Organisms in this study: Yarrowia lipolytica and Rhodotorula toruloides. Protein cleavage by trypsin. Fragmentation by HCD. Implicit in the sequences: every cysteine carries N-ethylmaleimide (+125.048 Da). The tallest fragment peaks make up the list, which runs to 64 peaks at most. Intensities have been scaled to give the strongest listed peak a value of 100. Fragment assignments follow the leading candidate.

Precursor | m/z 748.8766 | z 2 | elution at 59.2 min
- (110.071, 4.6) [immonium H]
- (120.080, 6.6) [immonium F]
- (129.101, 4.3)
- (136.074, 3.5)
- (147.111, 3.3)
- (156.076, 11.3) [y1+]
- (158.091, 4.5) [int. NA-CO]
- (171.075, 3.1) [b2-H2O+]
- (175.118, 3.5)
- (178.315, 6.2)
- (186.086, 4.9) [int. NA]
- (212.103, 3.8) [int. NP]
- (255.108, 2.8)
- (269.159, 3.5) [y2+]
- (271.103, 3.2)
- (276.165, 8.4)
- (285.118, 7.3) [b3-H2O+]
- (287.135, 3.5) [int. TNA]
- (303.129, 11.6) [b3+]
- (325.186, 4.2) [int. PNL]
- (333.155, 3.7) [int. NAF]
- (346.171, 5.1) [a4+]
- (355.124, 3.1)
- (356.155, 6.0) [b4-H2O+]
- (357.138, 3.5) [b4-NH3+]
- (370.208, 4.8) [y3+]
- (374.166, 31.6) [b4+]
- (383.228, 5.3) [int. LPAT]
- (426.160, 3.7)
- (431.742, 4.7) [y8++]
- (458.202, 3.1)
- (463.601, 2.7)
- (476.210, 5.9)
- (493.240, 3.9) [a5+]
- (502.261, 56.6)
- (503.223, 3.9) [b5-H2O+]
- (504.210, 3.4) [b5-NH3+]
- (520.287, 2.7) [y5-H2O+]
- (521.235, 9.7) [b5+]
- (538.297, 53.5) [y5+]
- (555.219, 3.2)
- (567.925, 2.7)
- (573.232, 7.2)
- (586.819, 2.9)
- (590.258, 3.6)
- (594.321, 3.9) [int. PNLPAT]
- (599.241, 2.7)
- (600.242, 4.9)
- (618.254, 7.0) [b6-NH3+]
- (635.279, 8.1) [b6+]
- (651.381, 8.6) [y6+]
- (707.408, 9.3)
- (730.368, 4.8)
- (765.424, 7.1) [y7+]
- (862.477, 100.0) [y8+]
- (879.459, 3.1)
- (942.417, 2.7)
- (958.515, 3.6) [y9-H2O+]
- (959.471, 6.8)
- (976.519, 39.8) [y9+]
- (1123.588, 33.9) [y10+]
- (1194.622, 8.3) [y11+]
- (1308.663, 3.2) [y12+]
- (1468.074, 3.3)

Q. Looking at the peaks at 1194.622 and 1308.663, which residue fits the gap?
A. The observed gap, 114.041, agrees with the residue mass of asparagine (N), 114.043.

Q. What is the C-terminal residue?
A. Residue: histidine (H).

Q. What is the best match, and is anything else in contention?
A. STNAFNPNLPATLH (99%)